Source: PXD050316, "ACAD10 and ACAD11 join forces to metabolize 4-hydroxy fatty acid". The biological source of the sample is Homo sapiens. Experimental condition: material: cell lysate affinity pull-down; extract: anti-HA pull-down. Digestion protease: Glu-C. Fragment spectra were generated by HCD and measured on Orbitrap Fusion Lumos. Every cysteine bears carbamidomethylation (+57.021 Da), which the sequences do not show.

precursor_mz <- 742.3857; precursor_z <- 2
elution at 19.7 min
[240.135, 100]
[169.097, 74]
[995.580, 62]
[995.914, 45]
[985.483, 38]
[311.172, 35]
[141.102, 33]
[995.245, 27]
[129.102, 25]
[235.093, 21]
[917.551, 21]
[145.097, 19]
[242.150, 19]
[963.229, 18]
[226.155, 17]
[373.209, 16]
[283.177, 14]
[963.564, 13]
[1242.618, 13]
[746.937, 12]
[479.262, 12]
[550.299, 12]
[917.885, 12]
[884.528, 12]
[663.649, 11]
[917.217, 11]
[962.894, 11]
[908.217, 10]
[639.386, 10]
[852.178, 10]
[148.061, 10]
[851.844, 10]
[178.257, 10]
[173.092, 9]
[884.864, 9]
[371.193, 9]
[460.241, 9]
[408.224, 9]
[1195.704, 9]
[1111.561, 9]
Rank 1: LQEKPDLAESPKE 90%
Modified residues: none
Chemical formula: C64H106N16O24
Calculated monoisotopic mass: 1482.7566 Da
Mass error: +0.2 ppm
Intensity explained: 15%
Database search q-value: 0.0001
From protein: Ribosomal RNA-processing protein 7 homolog A (RRP7A, Q9Y3A4)
Measured neutral mass: 1482.757 Da
Stretches of unproven order: L1-Q2, P5-E9, P11-K12
Annotation:
ion	m/z
y9	985.483
b2	242.150
y3	373.209
y11	1242.618
y1	148.061
b3	371.193
y4	460.241
b10	1111.561